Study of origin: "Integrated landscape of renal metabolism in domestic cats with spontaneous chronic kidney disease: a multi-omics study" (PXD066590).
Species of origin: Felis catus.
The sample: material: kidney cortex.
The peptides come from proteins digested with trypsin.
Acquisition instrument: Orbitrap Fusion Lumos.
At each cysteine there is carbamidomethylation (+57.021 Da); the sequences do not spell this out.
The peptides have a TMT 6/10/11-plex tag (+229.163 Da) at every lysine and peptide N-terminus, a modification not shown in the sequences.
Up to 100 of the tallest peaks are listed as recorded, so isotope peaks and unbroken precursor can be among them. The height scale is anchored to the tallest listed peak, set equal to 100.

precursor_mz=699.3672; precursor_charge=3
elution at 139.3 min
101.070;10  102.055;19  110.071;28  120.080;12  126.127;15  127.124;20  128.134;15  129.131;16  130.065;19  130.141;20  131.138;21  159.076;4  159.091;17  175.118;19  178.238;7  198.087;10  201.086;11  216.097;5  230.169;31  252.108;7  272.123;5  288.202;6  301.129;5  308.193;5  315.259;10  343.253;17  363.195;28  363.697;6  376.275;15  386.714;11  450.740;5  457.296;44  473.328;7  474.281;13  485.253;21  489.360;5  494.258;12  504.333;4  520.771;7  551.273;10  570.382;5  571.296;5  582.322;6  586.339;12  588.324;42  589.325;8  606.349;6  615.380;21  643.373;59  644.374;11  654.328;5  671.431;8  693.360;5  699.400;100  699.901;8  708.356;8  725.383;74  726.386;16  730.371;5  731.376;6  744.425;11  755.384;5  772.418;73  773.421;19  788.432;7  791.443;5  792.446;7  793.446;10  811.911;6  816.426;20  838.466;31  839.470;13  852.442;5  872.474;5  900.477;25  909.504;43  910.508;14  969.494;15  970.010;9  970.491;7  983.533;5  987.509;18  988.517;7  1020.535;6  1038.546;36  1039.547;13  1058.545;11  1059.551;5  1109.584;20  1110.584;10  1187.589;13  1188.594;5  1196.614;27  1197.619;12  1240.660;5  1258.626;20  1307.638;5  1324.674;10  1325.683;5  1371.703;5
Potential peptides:
- INWEQSAEAIHNWIR	very strong, 99%
PTMs: only the fixed ones; Elemental formula: C92[13C]4H143N26[15N]O26; Calculated monoisotopic mass: 2095.0802 Da; Explained intensity: 76%; Backbone bonds with an ion: 14 of 14; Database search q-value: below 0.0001; Protein match: 10-formyltetrahydrofolate dehydrogenase (ALDH1L1, A0ABI7XFW3); Residues: 211-225; Species: Felis catus; Precursor neutral mass: 2095.080 Da
Matched peaks:
- 101.070: immonium Q
- 102.055: immonium E
- 110.071: immonium H
- 126.127: reporter ion
- 127.124: reporter ion
- 128.134: reporter ion
- 129.131: reporter ion
- 130.141: reporter ion
- 131.138: reporter ion
- 159.076: internal SA
- 159.091: immonium W
- 175.118: y1
- 198.087: internal QS-H2O
- 201.086: internal AE
- 216.097: internal QS
- 230.169: intact tag
- 252.108: internal HN
- 272.123: internal AEA
- 288.202: y2
- 301.129: internal NW
- 315.259: a1
- 343.253: b1
- 363.195: y5^2+
- 363.697: y5^2+ iso1
- 457.296: b2
- 474.281: y3
- 551.273: internal IHNW
- 571.296: y4-NH3
- 588.324: y4
- 589.325: y4 iso1
- 615.380: a3
- 643.373: b3
- 644.374: b3 iso1
- 654.328: y11-NH3^2+
- 693.360: p-H2O^3+
- 708.356: y5-NH3
- 725.383: y5
- 726.386: y5 iso1
- 744.425: a4
- 755.384: b4-NH3
- 772.418: b4
- 773.421: b4 iso1
- 811.911: b12^2+
- 838.466: y6
- 839.470: y6 iso1
- 900.477: b5
- 909.504: y7
- 910.508: y7 iso1
- 969.494: b6-H2O
- 970.491: b6-H2O iso1
- 987.509: b6
- 988.517: b6 iso1
- 1020.535: y8-H2O
- 1038.546: y8
- 1039.547: y8 iso1
- 1058.545: b7
- 1059.551: b7 iso1
- 1109.584: y9
- 1110.584: y9 iso1
- 1187.589: b8
- 1188.594: b8 iso1
- 1196.614: y10
- 1197.619: y10 iso1
- 1258.626: b9
- 1307.638: y11-NH3
- 1324.674: y11
- 1325.683: y11 iso1
- 1371.703: b10